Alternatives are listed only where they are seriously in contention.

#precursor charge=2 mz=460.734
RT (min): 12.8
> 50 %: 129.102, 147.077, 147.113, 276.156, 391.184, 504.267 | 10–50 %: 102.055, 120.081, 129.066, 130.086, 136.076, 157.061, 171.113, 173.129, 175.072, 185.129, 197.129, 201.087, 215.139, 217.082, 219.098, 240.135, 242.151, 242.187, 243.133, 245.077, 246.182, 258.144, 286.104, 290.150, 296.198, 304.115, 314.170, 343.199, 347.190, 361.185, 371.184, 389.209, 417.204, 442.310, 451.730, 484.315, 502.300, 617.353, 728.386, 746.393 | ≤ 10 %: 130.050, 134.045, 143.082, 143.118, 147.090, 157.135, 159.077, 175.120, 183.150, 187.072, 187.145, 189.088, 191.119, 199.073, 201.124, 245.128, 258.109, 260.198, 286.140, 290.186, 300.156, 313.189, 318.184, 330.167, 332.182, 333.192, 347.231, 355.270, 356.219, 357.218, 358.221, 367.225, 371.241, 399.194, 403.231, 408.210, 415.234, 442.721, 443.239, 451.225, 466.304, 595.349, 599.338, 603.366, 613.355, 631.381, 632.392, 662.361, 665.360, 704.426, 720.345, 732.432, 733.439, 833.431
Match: SSEILKED (99%)
Mods: none
Chemical formula: C38H65N9O17
Calculated mass: 919.4498 Da
Protein: NADH-ubiquinone oxidoreductase chain 4L (ehbE, Q6LWS7)
Protein positions: 111-118
Neutral mass: 919.453 Da
Ion assignments:
y3	391.184
y4	504.267
a2	147.077
b2	175.072
imm(E)	102.055
b3-18	286.104
y5	617.353
y6	746.393
b3	304.115
b2-18	157.061
internal-EILK	484.315
y6-18	728.386
p-18^2	451.730
y2-18	245.077
b4	417.204
y1	134.045
internal-SEI	330.167
y7	833.431
y7-18^2	408.210
b4-18	399.194
internal-EIL	356.219
internal-ILK	355.270
y5-18	599.338

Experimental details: Species listed for the study: Nitratidesulfovibrio vulgaris str. Hildenborough and Methanococcus maripaludis S2. Experimental condition: treatment: monoculture; material: whole cells; medium: CCMA medium, anaerobic, 37 °C; time: stationary phase. Peptides were produced with trypsin as the protease. MS/MS on Orbitrap Exploris 480, fragmentation by HCD.